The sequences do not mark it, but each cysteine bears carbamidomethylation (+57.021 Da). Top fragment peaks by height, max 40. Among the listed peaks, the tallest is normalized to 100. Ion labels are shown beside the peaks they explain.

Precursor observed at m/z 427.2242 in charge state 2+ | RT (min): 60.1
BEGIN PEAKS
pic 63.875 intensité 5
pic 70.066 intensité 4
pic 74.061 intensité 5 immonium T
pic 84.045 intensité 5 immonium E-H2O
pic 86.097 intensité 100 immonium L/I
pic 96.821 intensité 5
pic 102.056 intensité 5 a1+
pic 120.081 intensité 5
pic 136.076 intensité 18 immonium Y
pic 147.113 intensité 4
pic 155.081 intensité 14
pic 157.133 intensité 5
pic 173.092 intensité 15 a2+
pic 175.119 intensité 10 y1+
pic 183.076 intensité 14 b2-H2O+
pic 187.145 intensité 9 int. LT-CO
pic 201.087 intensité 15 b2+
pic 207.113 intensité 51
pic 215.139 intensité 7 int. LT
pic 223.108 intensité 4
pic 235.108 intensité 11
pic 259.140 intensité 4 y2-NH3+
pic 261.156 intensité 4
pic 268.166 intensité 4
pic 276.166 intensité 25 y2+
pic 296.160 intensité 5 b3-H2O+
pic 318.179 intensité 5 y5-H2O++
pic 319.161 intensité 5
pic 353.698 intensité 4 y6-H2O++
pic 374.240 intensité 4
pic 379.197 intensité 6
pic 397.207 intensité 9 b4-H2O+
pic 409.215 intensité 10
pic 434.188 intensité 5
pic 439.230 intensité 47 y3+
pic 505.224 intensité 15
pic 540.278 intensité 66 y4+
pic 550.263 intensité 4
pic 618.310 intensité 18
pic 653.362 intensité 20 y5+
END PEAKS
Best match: EALTYTR
Estimated confidence: near certain
Competing matches: n/a
Chemical formula: C37H60N10O13
Precursor mass error: -0.3 ppm
Cleavages seen: 5 of 6
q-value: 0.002
Neutral mass: 852.434 Da
Specificity: one end was not made by the enzyme

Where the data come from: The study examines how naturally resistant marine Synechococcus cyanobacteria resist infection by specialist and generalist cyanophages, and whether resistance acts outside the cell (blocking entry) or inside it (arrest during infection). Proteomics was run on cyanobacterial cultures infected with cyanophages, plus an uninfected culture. Recorded for this sample: organism: Synechococcus; treatment: uninfected. Proteolysis: trypsin. Fragmentation by HCD; spectra measured on Q Exactive.